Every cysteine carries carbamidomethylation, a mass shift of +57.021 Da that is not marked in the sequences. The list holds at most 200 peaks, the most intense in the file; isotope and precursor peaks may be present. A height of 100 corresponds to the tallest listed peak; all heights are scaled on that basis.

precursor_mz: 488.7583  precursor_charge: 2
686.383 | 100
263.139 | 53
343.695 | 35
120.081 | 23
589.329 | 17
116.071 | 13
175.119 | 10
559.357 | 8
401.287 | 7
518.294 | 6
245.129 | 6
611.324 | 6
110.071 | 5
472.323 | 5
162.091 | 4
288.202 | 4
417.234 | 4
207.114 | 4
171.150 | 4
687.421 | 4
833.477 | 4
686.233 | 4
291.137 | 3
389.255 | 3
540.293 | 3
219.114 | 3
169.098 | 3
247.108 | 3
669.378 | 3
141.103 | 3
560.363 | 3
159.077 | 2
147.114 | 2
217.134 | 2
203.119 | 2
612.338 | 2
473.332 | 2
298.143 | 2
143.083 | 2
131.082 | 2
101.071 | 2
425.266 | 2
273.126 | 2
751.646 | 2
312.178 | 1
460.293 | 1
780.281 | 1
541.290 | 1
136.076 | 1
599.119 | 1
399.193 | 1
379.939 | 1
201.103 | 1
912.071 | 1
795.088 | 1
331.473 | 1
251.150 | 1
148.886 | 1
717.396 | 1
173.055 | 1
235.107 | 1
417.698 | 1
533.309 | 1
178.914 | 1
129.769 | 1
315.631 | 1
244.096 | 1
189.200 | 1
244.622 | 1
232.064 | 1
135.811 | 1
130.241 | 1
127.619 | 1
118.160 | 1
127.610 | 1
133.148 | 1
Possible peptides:
1. (ac)-TFPAETIR 0.99
Modified residues: acetylation on the N-terminus
Precursor error: -0.5 ppm
Explained intensity: 69%
Bonds covered: 7 of 7
Protein match: Thyroglobulin (TG, P01266)
Measured neutral mass: 975.502 Da
Order taken from the database: none
Annotation: 686.383 y(6) | 263.139 a(2) | 343.695 y(6)^2 | 120.081 imm. F | 589.329 y(5) | 116.071 a(1) | 175.119 y(1) | 518.294 y(4) | 245.129 internal-FP | 288.202 y(2) | 417.234 y(7)^2 | 291.137 b(2) | 389.255 y(3) | 169.098 internal-PA | 141.103 internal-PA-CO | 217.134 internal-FP-CO | 273.126 b(2)-H2O

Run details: Organism of origin: Homo sapiens. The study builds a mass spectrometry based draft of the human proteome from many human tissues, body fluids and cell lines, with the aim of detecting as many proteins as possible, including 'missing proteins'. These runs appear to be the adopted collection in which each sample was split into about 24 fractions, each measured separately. Proteolytic enzyme: trypsin. The data were collected using HCD fragmentation.